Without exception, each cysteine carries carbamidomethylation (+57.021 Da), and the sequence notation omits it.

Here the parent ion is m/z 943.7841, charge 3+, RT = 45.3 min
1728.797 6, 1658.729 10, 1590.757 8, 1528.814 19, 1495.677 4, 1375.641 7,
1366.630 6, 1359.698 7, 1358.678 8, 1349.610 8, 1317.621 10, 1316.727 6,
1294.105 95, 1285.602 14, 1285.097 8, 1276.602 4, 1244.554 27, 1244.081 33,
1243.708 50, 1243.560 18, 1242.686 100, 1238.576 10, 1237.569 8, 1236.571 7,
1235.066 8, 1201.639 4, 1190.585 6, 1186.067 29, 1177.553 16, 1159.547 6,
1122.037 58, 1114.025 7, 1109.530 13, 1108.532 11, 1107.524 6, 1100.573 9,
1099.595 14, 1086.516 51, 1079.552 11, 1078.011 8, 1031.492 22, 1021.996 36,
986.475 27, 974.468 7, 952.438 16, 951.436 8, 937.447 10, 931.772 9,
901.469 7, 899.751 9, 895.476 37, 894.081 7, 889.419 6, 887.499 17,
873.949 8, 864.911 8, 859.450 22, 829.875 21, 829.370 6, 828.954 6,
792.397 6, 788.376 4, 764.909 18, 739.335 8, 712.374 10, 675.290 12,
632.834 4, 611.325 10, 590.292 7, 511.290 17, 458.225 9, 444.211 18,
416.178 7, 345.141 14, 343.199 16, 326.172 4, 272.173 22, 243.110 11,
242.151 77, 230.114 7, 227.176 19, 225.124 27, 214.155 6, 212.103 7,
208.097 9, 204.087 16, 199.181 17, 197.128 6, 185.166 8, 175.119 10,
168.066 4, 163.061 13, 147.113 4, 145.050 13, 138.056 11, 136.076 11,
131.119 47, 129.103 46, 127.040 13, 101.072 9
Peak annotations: 175.119 is y1, 272.173 is y2, 611.325 is y5, 712.374 is y6, 859.450 is y7, 974.468 is y8, 1031.492 is y9, 1159.547 is y10, 1317.621 is y12, 864.911 is y15++, 986.475 is y17++, 1021.996 is y18++, 1086.516 is y19++, 1122.037 is y20++, 1186.067 is y21++, 1294.105 is y23++, 242.151 is b2, 343.199 is b3, 458.225 is b4, 1078.011 is y19-NH3++, 1177.553 is y21-NH3++, 1235.066 is y22-NH3++, 1285.097 is y23-H2O++, 1349.610 is y24-NH3++, 225.124 is b2-NH3, 326.172 is b3-NH3, 590.292 is b11-H2O++, 214.155 is a2, 937.447 is precursor-H2O+++, 212.103 is internal QT-H2O, 230.114 is internal QT, 345.141 is internal QTD, 416.178 is internal TDQA, 101.072 is imm Q, 1285.602 is y23-H2O++ isotope
Proposed sequence: LQTDQAEASRPQWGTQGDFTTTHPR as its M+1 isotope
Conf.: very likely, 90%
Molecular formula: C120H182N38O42
Bond coverage: 17 of 24
Source protein: Calcium-dependent secretion activator 2 (CADPS2, Q86UW7)
Position in protein: 397-421

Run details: This one is from Homo sapiens. Recorded for this sample: material: bladder tissue; method: LC-MS/MS, Q Exactive HF. Enzymatic digestion was performed using trypsin. Dissociation method: HCD.